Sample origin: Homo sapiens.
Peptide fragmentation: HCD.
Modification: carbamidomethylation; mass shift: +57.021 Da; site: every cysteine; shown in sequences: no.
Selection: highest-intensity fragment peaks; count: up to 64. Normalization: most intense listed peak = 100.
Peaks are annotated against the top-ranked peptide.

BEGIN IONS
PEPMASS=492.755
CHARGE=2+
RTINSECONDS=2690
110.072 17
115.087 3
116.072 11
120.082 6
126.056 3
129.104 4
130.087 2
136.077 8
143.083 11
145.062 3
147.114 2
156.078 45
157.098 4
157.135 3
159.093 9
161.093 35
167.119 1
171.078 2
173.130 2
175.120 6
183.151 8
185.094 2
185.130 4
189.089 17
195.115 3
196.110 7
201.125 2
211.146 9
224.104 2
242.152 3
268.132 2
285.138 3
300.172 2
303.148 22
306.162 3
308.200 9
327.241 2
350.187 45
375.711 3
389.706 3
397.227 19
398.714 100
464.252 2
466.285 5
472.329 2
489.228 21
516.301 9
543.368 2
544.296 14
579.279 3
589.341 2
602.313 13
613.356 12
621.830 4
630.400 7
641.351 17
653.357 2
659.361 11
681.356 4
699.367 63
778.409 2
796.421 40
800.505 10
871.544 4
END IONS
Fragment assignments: [(156.08, "y1 +H"), (303.15, "y2 +F"), (489.23, "y3 +W"), (602.31, "y4 +L"), (699.37, "y5 +P"), (350.19, "y5²⁺"), (796.42, "y6 +P"), (398.71, "y6²⁺"), (189.09, "b2 +TS"), (285.14, "y2-H2O"), (171.08, "b2-H2O"), (268.13, "b3-H2O"), (161.09, "a2"), (157.10, "SP-CO internal"), (167.12, "PP-CO internal"), (183.15, "PL-CO internal"), (185.09, "SP internal"), (195.12, "PP internal"), (211.15, "PL internal"), (300.17, "LW internal"), (308.20, "PPL internal"), (397.23, "PLW internal"), (544.30, "PLWF internal"), (641.35, "PPLWF internal"), (110.07, "H immonium"), (120.08, "F immonium"), (159.09, "W immonium")]
Possible sequences:
1. TSPPLWFH | 99%
Measured neutral mass: 983.495 Da
Residues whose order the peaks leave open: T1-S2